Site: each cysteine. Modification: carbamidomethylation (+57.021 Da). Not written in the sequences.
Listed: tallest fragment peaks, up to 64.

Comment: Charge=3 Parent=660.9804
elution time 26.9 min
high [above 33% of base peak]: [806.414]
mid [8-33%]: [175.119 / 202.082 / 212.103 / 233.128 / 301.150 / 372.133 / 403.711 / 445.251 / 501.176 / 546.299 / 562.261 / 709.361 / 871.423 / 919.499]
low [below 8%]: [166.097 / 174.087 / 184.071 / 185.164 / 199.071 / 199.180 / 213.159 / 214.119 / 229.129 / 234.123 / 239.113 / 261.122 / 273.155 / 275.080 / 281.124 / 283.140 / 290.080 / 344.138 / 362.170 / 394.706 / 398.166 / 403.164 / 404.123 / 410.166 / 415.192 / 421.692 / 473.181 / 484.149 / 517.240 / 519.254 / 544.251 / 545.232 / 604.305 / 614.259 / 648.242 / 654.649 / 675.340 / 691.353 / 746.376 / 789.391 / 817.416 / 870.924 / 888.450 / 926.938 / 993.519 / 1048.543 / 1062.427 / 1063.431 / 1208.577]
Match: NSVNFPNCELPYTGNVR (prob. 0.99)
Theoretical neutral mass: 1979.9160 Da
Precursor mass error: +1.7 ppm
Backbone bonds with an ion: 12 of 16
Observed mass: 1979.919 Da
Peak identities: 806.41: y7+ | 546.30: y5+ | 709.36: y6+ | 501.18: int PNCE | 233.13: int PY-CO | 562.26: b5+ | 403.71: y7++ | 212.10: int PN | 301.15: b3+ | 445.25: y4+ | 175.12: y1+ | 919.50: y8+ | 372.13: int PNC | 202.08: b2+ | 261.12: int PY | 283.14: b3-H2O+ | 290.08: int CE | 614.26: int PNCEL | 415.19: b4+ | 394.71: y7-H2O++ | 174.09: a2+ | 544.25: b5-H2O+ | 214.12: int VN | 545.23: b5-NH3+ | 789.39: y7-NH3+ | 403.16: int CEL | 1048.54: y9+ | 398.17: b4-NH3+ | 1063.43: b9+ M+1 | 404.12: int NCE | 184.07: b2-H2O+ | 1208.58: y10+ | 1062.43: b9+ | 691.35: y6-H2O+ | 275.08: int NC | 362.17: int PYT | 273.16: a3+
Apparently also in the isolation window: VLILCAHDAVAAAASAEAAR (3+), giving 213.16: b2+ | 604.31: y6+ | 675.34: y7+ | 746.38: y8+ | 817.42: y9+ | 888.45: y10+ | 993.52: b9+

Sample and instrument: Recorded for this sample: organism: SEM1b microbial consortium (Ruminiclostridium thermocellum, Coprothermobacter proteolyticus, Methanothermobacter thermautotrophicus and others); material: cells from culture; medium: spruce cellulose medium; time: 13 h. Digestion of the proteins employed trypsin. Spectra were recorded on Q Exactive using HCD fragmentation.